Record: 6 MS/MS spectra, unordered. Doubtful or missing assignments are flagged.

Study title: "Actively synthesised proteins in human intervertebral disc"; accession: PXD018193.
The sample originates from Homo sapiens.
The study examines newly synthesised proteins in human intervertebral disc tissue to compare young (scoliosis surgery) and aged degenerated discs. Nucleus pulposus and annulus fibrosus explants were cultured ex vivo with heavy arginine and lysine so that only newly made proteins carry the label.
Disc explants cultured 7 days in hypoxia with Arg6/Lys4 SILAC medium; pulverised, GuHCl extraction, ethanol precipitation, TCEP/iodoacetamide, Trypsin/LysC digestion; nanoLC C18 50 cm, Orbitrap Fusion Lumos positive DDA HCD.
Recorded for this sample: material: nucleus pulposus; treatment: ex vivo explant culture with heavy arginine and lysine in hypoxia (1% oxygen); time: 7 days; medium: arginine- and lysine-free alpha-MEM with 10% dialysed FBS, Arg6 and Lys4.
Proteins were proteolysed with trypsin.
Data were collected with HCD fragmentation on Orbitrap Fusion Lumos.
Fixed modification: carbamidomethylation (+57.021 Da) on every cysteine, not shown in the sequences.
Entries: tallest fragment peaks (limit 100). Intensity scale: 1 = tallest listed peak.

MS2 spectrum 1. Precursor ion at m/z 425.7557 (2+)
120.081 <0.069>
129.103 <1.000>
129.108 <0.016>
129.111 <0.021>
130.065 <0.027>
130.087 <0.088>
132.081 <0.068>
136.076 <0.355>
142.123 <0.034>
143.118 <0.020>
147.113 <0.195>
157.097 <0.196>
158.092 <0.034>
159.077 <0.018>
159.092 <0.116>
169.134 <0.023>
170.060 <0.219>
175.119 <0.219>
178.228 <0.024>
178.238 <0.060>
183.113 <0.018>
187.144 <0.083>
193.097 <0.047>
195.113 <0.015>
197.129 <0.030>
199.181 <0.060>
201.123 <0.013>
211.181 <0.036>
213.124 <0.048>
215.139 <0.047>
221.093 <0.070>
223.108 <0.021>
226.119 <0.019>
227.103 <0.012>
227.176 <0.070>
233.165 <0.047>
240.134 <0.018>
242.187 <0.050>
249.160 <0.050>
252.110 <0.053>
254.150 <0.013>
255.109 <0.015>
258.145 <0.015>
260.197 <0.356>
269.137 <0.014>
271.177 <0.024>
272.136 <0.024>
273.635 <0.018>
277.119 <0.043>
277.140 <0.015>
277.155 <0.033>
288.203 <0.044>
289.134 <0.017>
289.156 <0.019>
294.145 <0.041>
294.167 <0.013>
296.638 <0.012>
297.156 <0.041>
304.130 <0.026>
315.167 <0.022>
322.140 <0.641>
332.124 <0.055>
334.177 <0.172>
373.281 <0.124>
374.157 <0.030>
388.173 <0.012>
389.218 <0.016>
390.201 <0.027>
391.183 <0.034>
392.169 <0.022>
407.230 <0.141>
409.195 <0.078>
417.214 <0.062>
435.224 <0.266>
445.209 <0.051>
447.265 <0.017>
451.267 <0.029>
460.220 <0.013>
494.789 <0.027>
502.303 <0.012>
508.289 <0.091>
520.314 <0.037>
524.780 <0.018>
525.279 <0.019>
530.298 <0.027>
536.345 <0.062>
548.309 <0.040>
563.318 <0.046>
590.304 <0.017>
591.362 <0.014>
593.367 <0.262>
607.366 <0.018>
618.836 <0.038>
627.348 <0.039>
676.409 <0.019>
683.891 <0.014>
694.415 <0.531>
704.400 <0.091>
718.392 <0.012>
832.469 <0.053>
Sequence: (+43.01)-ITGYIIK
ID confidence: 0.90
Monoisotopic mass: 849.4960 Da
Error: +1.0 ppm
Cleavages seen: 6 of 6
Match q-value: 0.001
Organism: Homo sapiens
Fragment ions: 147.113 -> y1 +K; 260.197 -> y2 +I; 373.281 -> y3 +I; 536.345 -> y4 +Y; 593.367 -> y5 +G; 694.415 -> y6 +T; 157.097 -> b1 +(+43.01)-I; 258.145 -> b2 +T; 315.167 -> b3 +G; 704.400 -> b6 +YII; 130.087 -> y1-NH3; 242.187 -> y2-H2O; 676.409 -> y6-H2O; 240.134 -> b2-H2O; 297.156 -> b3-H2O; 460.220 -> b4-H2O; 129.103 -> a1; 159.077 -> internal TG; 193.097 -> internal GY-CO; 199.181 -> internal II-CO; 221.093 -> internal GY; 227.176 -> internal II; 249.160 -> internal YI-CO; 277.155 -> internal YI; 304.130 -> internal TGY-H2O; 322.140 -> internal TGY; 334.177 -> internal GYI; 435.224 -> internal TGYI; 447.265 -> internal GYII; 136.076 -> imm. Y

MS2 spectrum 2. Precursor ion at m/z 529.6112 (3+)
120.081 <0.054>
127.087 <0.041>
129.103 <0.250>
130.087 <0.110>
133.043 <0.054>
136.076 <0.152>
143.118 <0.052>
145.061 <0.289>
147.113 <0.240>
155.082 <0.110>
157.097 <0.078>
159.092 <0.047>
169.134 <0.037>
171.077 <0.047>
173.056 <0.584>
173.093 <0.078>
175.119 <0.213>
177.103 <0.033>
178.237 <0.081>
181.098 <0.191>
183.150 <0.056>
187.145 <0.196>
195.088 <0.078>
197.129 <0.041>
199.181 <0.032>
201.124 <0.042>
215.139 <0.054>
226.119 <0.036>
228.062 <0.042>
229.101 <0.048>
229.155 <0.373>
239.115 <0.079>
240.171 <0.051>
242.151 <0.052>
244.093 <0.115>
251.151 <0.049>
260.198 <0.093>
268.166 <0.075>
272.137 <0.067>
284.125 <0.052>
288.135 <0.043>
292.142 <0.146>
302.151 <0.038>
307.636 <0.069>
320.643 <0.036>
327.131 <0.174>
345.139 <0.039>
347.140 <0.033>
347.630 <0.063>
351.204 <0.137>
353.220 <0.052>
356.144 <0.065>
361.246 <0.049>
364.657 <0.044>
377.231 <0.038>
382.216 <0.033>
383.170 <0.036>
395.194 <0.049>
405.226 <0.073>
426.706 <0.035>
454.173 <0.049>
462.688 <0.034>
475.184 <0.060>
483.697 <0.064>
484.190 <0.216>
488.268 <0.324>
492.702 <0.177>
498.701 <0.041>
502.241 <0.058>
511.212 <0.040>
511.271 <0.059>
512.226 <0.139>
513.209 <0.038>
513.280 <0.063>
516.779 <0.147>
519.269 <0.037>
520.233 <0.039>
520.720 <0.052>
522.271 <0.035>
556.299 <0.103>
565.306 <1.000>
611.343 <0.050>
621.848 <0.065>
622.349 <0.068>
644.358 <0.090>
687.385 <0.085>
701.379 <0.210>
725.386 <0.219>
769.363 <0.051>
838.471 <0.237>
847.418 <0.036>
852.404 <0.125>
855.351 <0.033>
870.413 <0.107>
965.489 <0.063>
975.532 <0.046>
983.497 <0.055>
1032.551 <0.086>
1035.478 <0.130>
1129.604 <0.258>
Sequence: (+43.01)-EATIPGHLNSYTIK
ID confidence: 0.90
Monoisotopic mass: 1585.8100 Da
Error: +1.1 ppm
Cleavages seen: 12 of 13
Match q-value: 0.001
Organism: Homo sapiens
Fragment ions: 147.113 -> y1 +K; 260.198 -> y2 +I; 361.246 -> y3 +T; 611.343 -> y5 +SY; 725.386 -> y6 +N; 838.471 -> y7 +L; 975.532 -> y8 +H; 488.268 -> y8^2; 1032.551 -> y9 +G; 516.779 -> y9^2; 1129.604 -> y10 +P; 565.306 -> y10^2; 621.848 -> y11^2 +I; 173.056 -> b1 +(+43.01)-E; 244.093 -> b2 +A; 345.139 -> b3 +T; 129.103 -> y1-H2O; 130.087 -> y1-NH3; 556.299 -> y10-H2O^2; 327.131 -> b3-H2O; 145.061 -> a1; 127.087 -> internal PG-CO; 155.082 -> internal PG; 173.093 -> internal AT; 187.145 -> internal TI-CO; 195.088 -> internal GH; 197.129 -> internal TI-H2O; 215.139 -> internal TI; 251.151 -> internal HL; 268.166 -> internal IPG; 292.142 -> internal PGH; 405.226 -> internal IPGH; 519.269 -> internal PGHLN; 136.076 -> imm. Y; 622.349 -> y11^2 M+1

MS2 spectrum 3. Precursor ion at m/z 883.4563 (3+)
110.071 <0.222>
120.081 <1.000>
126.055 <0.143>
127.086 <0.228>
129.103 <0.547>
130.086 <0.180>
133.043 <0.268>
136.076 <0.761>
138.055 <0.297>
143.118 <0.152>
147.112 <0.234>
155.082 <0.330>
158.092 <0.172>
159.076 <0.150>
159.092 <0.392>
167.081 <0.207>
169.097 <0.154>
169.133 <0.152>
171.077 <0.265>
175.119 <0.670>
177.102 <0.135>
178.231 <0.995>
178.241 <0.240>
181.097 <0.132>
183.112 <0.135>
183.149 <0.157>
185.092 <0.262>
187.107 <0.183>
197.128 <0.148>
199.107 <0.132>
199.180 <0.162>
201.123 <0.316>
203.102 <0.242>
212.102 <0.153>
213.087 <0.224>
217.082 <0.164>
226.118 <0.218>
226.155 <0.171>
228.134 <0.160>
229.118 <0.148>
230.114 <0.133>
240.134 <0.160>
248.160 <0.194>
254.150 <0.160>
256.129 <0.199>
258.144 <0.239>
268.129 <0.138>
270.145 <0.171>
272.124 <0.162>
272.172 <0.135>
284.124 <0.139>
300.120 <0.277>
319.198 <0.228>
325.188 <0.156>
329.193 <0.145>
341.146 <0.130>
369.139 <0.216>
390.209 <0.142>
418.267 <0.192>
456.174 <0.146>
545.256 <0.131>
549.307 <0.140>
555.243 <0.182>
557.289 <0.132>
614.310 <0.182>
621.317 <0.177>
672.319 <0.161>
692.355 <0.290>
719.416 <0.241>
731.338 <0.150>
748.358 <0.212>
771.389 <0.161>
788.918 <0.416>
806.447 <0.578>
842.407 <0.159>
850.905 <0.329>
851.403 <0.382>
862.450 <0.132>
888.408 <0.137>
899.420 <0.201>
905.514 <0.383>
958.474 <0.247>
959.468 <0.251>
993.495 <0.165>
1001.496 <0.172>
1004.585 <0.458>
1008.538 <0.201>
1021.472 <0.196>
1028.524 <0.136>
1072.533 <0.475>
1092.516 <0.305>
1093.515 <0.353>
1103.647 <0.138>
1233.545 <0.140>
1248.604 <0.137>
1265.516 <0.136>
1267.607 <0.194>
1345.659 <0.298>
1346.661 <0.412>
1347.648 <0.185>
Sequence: TGPM(+15.99)KEIN(+0.98)LAPDSSSVVVSGLMVATK
ID confidence: 0.55
Runners-up: TGP(+15.99)MKEIN(+0.98)LAPDSSSVVVSGLMVATK, probability 0.40
Localization is not certain.
Organism: Homo sapiens
Fragment ions (best match): 147.112 -> y1 +K; 248.160 -> y2 +T; 319.198 -> y3 +A; 418.267 -> y4 +V; 549.307 -> y5 +M; 719.416 -> y7 +GL; 806.447 -> y8 +S; 905.514 -> y9 +V; 1004.585 -> y10 +V; 1103.647 -> y11 +V; 788.918 -> y16^2; 159.076 -> b2 +TG; 256.129 -> b3 +P; 888.408 -> b8; 1001.496 -> b9 +L; 1072.533 -> b10 +A; 129.103 -> y1-H2O; 130.086 -> y1-NH3; 201.123 -> y4-NH3^2; 1008.538 -> b10-CH4SO; 228.134 -> a3; 240.134 -> internal SGL-H2O; 258.144 -> internal SGL; 284.124 -> internal APD; 300.120 -> internal PDS

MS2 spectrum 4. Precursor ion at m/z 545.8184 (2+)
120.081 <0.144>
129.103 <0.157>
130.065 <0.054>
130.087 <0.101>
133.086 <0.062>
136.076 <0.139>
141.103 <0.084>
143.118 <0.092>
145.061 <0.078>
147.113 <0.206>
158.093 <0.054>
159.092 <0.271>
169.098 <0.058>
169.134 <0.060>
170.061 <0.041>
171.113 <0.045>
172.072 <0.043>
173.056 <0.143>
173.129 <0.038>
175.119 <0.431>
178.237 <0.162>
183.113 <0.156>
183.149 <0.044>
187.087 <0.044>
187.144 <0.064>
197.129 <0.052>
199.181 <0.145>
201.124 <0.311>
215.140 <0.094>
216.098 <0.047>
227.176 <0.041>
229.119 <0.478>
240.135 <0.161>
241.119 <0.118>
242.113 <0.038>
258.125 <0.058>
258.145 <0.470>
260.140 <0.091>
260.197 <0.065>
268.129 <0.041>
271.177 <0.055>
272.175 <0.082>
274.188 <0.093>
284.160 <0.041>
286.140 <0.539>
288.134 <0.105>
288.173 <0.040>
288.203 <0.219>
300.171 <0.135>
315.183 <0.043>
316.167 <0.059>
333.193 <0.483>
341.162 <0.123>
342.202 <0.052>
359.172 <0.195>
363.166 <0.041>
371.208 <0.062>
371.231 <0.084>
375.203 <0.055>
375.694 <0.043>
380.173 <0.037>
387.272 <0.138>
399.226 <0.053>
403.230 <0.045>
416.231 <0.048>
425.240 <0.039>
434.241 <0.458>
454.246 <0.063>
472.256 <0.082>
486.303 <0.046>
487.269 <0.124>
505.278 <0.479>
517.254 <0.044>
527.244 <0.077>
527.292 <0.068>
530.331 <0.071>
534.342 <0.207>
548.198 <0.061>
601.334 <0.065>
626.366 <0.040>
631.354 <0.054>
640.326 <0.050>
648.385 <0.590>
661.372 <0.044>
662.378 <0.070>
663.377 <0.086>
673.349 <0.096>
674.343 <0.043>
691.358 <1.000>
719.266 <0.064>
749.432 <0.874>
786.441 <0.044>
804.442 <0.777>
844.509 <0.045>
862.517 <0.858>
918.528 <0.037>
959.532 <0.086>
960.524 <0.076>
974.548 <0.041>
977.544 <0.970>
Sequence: IDLTNFLVR
ID confidence: 0.99
Monoisotopic mass: 1089.6182 Da
Error: +3.7 ppm
Cleavages seen: 8 of 8
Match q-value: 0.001
Organism: Homo sapiens
Fragment ions: 175.119 -> y1 +R; 274.188 -> y2 +V; 387.272 -> y3 +L; 534.342 -> y4 +F; 648.385 -> y5 +N; 749.432 -> y6 +T; 862.517 -> y7 +L; 977.544 -> y8 +D; 229.119 -> b2 +ID; 342.202 -> b3 +L; 158.093 -> y1-NH3; 631.354 -> y5-NH3; 844.509 -> y7-H2O; 959.532 -> y8-H2O; 960.524 -> y8-NH3; 425.240 -> b4-H2O; 201.124 -> a2; 363.166 -> internal TNF; 375.203 -> internal NFL; 120.081 -> imm. F

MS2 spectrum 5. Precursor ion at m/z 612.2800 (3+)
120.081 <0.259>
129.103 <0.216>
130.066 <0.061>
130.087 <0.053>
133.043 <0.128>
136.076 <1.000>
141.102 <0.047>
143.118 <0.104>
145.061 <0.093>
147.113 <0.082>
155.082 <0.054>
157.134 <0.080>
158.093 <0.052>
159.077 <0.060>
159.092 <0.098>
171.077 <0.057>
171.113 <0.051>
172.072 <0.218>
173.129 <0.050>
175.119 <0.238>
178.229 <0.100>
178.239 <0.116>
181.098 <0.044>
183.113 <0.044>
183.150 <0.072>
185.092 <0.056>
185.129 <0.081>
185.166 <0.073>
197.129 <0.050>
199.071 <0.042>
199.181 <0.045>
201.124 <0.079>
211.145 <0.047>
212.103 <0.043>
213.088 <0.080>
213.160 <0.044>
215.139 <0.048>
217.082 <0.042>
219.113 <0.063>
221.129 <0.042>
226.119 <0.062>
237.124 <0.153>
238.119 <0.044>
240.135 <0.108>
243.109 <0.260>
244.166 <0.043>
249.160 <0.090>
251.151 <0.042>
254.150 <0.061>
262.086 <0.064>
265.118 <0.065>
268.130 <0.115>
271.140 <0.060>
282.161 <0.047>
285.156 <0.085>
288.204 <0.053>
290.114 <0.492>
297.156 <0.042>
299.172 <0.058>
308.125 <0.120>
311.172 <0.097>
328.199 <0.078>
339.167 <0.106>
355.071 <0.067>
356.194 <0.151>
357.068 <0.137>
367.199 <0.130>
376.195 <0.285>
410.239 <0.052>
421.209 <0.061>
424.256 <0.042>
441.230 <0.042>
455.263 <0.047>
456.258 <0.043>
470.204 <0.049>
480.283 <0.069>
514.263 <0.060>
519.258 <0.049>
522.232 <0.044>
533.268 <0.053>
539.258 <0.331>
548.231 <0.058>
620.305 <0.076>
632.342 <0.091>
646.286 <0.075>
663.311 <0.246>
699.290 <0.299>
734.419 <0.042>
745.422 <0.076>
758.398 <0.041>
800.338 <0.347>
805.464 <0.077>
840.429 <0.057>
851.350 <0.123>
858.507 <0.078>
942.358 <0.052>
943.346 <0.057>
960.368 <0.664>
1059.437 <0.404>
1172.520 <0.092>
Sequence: (+43.01)-TYLGNALVCTCYGGSR
ID confidence: 0.90
Monoisotopic mass: 1833.8138 Da
Error: +2.4 ppm
Cleavages seen: 11 of 15
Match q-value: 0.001
Organism: Homo sapiens
Fragment ions: 175.119 -> y1 +R; 376.195 -> y4 +GGS; 539.258 -> y5 +Y; 699.290 -> y6 +C; 800.338 -> y7 +T; 960.368 -> y8 +C; 1059.437 -> y9 +V; 1172.520 -> y10 +L; 145.061 -> b1 +(+43.01)-T; 308.125 -> b2 +Y; 421.209 -> b3 +L; 663.311 -> b6 +GNA; 158.093 -> y1-NH3; 522.232 -> y5-NH3; 942.358 -> y8-H2O; 943.346 -> y8-NH3; 290.114 -> b2-H2O; 646.286 -> b6-NH3; 143.118 -> internal LG-CO; 157.134 -> internal AL-CO; 171.113 -> internal LG; 172.072 -> internal GN; 185.129 -> internal AL; 185.166 -> internal LV-CO; 213.160 -> internal LV; 243.109 -> internal GNA; 262.086 -> internal CT; 285.156 -> internal LGN; 299.172 -> internal NAL; 356.194 -> internal LGNA; 133.043 -> imm. C(cam); 136.076 -> imm. Y

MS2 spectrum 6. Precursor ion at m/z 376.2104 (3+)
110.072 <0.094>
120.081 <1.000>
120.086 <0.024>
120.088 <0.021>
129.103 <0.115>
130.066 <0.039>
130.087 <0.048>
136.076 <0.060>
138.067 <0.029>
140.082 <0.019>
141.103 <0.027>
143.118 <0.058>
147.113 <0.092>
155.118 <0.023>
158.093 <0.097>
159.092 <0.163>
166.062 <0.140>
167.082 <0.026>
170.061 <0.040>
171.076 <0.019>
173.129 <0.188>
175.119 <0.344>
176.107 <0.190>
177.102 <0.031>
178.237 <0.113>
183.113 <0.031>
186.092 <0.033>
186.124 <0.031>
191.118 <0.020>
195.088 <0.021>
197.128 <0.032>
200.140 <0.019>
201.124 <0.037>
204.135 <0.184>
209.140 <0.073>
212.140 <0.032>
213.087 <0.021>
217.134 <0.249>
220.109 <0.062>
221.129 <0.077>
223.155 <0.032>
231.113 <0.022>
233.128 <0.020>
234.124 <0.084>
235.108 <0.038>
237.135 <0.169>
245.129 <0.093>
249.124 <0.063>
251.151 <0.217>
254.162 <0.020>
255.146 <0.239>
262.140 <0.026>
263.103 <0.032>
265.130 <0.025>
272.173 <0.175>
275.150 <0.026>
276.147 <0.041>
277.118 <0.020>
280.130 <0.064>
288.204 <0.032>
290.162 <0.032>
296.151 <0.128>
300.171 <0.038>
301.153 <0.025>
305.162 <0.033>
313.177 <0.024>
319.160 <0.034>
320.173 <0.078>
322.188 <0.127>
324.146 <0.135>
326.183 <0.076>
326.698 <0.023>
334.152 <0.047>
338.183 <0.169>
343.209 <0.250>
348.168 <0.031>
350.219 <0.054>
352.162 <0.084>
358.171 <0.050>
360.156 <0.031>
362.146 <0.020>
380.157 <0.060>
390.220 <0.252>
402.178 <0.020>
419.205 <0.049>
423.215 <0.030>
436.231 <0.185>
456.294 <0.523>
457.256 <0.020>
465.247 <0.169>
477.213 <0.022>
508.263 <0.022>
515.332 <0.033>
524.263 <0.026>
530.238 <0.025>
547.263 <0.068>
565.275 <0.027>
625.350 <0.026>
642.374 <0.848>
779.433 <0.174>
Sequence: FTVHWIAPR
ID confidence: 0.99
Monoisotopic mass: 1125.6083 Da
Error: +0.9 ppm
Cleavages seen: 7 of 8
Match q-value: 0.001
Organism: Homo sapiens
Fragment ions: 175.119 -> y1 +R; 272.173 -> y2 +P; 343.209 -> y3 +A; 456.294 -> y4 +I; 642.374 -> y5 +W; 779.433 -> y6 +H; 390.220 -> y6^2; 249.124 -> b2 +FT; 158.093 -> y1-NH3; 254.162 -> y2-H2O; 255.146 -> y2-NH3; 326.183 -> y3-NH3; 625.350 -> y5-NH3; 313.177 -> y5-NH3^2; 231.113 -> b2-H2O; 234.124 -> b4-H2O^2; 221.129 -> a2; 173.129 -> internal TV-CO; 183.113 -> internal TV-H2O; 201.124 -> internal TV; 209.140 -> internal VH-CO; 237.135 -> internal VH; 296.151 -> internal HW-CO; 300.171 -> internal WI; 320.173 -> internal TVH-H2O; 324.146 -> internal HW; 338.183 -> internal TVH; 423.215 -> internal VHW; 524.263 -> internal TVHW; 110.072 -> imm. H; 120.081 -> imm. F; 159.092 -> imm. W